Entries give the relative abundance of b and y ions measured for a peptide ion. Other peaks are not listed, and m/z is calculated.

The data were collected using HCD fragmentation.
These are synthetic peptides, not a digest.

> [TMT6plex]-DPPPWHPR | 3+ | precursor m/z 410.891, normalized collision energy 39
(175.119) 22.0 (y1)
(205.119) 3.0 (y3(2+))
(272.172) 35.0 (y2)
(345.197) 100.0 (b1)
(346.685) 5.0 (y5(2+))
(395.211) 8.0 (y6(2+))
(409.231) 21.0 (y3)
(442.250) 95.0 (b2)
(443.738) 1.0 (y7(2+))
(539.303) 2.0 (b3)
(595.310) 18.0 (y4)
(692.363) 31.0 (y5)
(789.415) 4.0 (y6)

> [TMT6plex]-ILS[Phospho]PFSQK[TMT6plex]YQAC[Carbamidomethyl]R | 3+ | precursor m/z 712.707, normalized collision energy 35
(175.119) 22.0 (y1)
(335.150) 3.0 (y2)
(343.254) 52.0 (b1)
(406.187) 6.0 (y3)
(456.338) 25.0 (b2)
(527.787) 4.0 (y6(2+))
(534.245) 4.0 (y4)
(591.816) 7.0 (y7(2+))
(635.332) 16.0 (y8(2+))
(697.309) 8.0 (y5)
(708.866) 4.0 (y9(2+))
(720.407) 2.0 (b8(2+))
(757.393) 100.0 (y10(2+))
(981.502) 2.0 (b12(2+))

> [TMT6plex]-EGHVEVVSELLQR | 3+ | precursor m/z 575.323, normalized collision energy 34
(175.119) 5.0 (y1)
(277.150) 33.0 (b3(2+))
(303.178) 3.0 (y2)
(326.684) 21.0 (b4(2+))
(359.213) 1.0 (b1)
(391.206) 100.0 (b5(2+))
(416.262) 5.0 (y3)
(440.740) 39.0 (b6(2+))
(490.274) 4.0 (b7(2+))
(529.346) 10.0 (y4)
(533.790) 3.0 (b8(2+))
(553.293) 45.0 (b3)
(598.311) 2.0 (b9(2+))
(652.362) 7.0 (b4)
(658.388) 10.0 (y5)
(745.420) 46.0 (y6)
(781.404) 8.0 (b5)
(844.489) 35.0 (y7)
(880.473) 3.0 (b6)
(943.557) 18.0 (y8)
(1072.600) 16.0 (y9)
(1171.668) 2.0 (y10)

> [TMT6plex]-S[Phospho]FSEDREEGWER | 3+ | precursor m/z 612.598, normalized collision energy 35
(175.119) 100.0 (y1)
(304.162) 6.0 (y2)
(397.169) 9.0 (b1)
(481.228) 46.0 (y7(2+))
(490.241) 4.0 (y3)
(538.741) 56.0 (y8(2+))
(547.262) 27.0 (y4)
(646.779) 5.0 (y10(2+))
(673.777) 4.0 (b9(2+))
(676.305) 17.0 (y5)
(720.313) 8.0 (y11(2+))
(760.312) 3.0 (b4)
(766.816) 4.0 (b10(2+))
(805.348) 15.0 (y6)

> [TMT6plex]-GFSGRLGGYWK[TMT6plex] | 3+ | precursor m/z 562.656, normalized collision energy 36
(281.681) 8.0 (y2(2+))
(287.192) 12.0 (b1)
(363.213) 4.0 (y3(2+))
(367.711) 48.0 (b5(2+))
(376.276) 100.0 (y1)
(424.253) 4.0 (b6(2+))
(434.260) 20.0 (b2)
(481.274) 8.0 (b8(2+))
(521.292) 20.0 (b3)
(578.314) 16.0 (b4)
(583.338) 8.0 (y8(2+))
(626.854) 16.0 (y9(2+))
(655.846) 12.0 (b10(2+))
(700.388) 20.0 (y10(2+))
(725.418) 24.0 (y3)
(734.415) 4.0 (b5)
(782.440) 28.0 (y4)
(839.461) 60.0 (y5)
(952.545) 28.0 (y6)
(1124.605) 4.0 (b9)

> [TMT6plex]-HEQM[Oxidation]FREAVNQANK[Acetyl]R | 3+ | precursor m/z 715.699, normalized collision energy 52
(175.119) 100.0 (y1)
(184.118) 9.0 (b1(2+))
(248.639) 9.0 (b2(2+))
(312.669) 32.0 (b3(2+))
(345.224) 21.0 (y2)
(367.229) 98.0 (b1)
(459.267) 15.0 (y3)
(496.272) 68.0 (b2)
(530.305) 22.0 (y4)
(624.330) 42.0 (b3)
(658.363) 17.0 (y5)
(687.345) 8.0 (b9(2+))
(772.406) 33.0 (y6)
(871.474) 18.0 (y7)
(942.512) 15.0 (y8)
(1071.554) 9.0 (y9)

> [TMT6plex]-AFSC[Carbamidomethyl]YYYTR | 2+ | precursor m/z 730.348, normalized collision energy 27
(175.119) 100.0 (y1)
(276.167) 13.0 (y2)
(301.207) 92.0 (b1)
(439.230) 10.0 (y3)
(448.276) 36.0 (b2)
(535.308) 15.0 (b3)
(602.293) 8.0 (y4)
(695.338) 31.0 (b4)
(765.357) 7.0 (y5)
(858.402) 53.0 (b5)
(925.387) 11.0 (y6)
(1012.419) 23.0 (y7)
(1021.465) 59.0 (b6)
(1159.488) 39.0 (y8)
(1184.528) 23.0 (b7)
(1285.576) 19.0 (b8)

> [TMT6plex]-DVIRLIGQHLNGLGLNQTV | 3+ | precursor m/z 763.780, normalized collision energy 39
(110.071) 37.0 (imm(H))
(118.086) 9.0 (y1)
(219.134) 13.0 (y2)
(345.197) 16.0 (b1)
(347.193) 2.0 (y3)
(357.229) 6.0 (b4(2+))
(413.771) 2.0 (b5(2+))
(444.266) 6.0 (b2)
(470.313) 2.0 (b6(2+))
(498.824) 5.0 (b7(2+))
(557.350) 4.0 (b3)
(562.853) 53.0 (b8(2+))
(631.383) 100.0 (b9(2+))
(687.925) 27.0 (b10(2+))
(713.451) 3.0 (b4)
(744.946) 35.0 (b11(2+))
(773.457) 46.0 (b12(2+))
(826.535) 2.0 (b5)
(829.999) 13.0 (b13(2+))
(858.510) 29.0 (b14(2+))
(915.052) 4.0 (b15(2+))
(939.619) 3.0 (b6)
(972.073) 4.0 (b16(2+))
(973.071) 2.0 (y18(2+))
(996.640) 2.0 (b7)
(1124.699) 8.0 (b8)
(1261.758) 3.0 (b9)

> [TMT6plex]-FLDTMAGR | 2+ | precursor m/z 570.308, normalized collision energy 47
(175.119) 96.9 (y1)
(232.140) 20.0 (y2)
(268.136) 3.1 (y5(2+))
(303.178) 18.5 (y3)
(377.239) 63.1 (b1)
(434.218) 13.8 (y4)
(490.323) 23.1 (b2)
(535.266) 86.1 (y5)
(605.350) 100.0 (b3)
(650.293) 7.7 (y6)
(706.397) 33.8 (b4)
(763.377) 6.2 (y7)
(837.438) 4.6 (b5)